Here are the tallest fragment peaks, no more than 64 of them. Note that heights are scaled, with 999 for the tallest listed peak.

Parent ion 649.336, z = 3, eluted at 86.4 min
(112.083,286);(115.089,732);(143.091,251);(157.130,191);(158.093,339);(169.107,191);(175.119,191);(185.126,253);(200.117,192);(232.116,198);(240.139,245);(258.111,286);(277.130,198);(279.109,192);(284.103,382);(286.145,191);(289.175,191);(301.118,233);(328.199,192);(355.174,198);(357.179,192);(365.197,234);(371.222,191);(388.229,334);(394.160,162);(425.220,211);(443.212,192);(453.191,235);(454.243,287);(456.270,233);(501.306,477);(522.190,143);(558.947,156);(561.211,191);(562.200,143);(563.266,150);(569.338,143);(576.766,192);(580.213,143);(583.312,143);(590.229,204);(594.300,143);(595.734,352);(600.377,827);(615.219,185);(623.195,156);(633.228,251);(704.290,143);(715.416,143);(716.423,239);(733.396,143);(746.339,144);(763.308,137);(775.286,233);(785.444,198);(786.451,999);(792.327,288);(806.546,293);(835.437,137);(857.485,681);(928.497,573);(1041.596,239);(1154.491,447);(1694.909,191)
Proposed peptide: AAQGDYDAIIAAADVLVNR, 0.99
Formula: C84H136N24O29 | Monoisotopic mass: 1944.9905 Da | Intensity explained: 31% | Backbone bonds with an ion: 9 of 18 | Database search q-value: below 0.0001 | Protein: Fructose-1-phosphate kinase and related fructose-6-phosphate kinase (PfkB) (Cgl1935, Q8NP81) | Residues: 211-229 | Protein's organism: Corynebacterium glutamicum | Precursor neutral mass: 1944.986 Da
Interpreted peaks:
(112.083,286) ?;(115.089,732) ?;(143.091,251) ?;(157.130,191) ?;(158.093,339) y(1)-NH3;(169.107,191) ?;(175.119,191) y(1);(185.126,253) ?;(200.117,192) ?;(232.116,198) ?;(240.139,245) ?;(258.111,286) ?;(277.130,198) ?;(279.109,192) ?;(284.103,382) ?;(286.145,191) ?;(289.175,191) ?;(301.118,233) ?;(328.199,192) ?;(355.174,198) ?;(357.179,192) internal AADV;(365.197,234) ?;(371.222,191) ?;(388.229,334) y(3);(394.160,162) ?;(425.220,211) ?;(443.212,192) ?;(453.191,235) ?;(454.243,287) ?;(456.270,233) ?;(501.306,477) y(4);(522.190,143) ?;(558.947,156) ?;(561.211,191) ?;(562.200,143) ?;(563.266,150) ?;(569.338,143) y(11)-NH3++;(576.766,192) ?;(580.213,143) ?;(583.312,143) ?;(590.229,204) ?;(594.300,143) ?;(595.734,352) ?;(600.377,827) y(5);(615.219,185) ?;(623.195,156) ?;(633.228,251) ?;(704.290,143) ?;(715.416,143) y(6);(716.423,239) ?;(733.396,143) ?;(746.339,144) ?;(763.308,137) ?;(775.286,233) b(8)-NH3;(785.444,198) ?;(786.451,999) y(7);(792.327,288) b(8);(806.546,293) ?;(835.437,137) ?;(857.485,681) y(8);(928.497,573) ?;(1041.596,239) y(10);(1154.491,447) ?;(1694.909,191) ?

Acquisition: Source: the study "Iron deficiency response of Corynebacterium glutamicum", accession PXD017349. The sample under study is from Corynebacterium glutamicum ATCC 13032. The sample: strain: ATCC 13032; genotype: wild type; material: cells; medium: glucose minimal medium; time: late exponential phase; treatment: regular iron; dose: 36 µM iron. Protease: trypsin. Instrument for these spectra: TripleTOF 6600.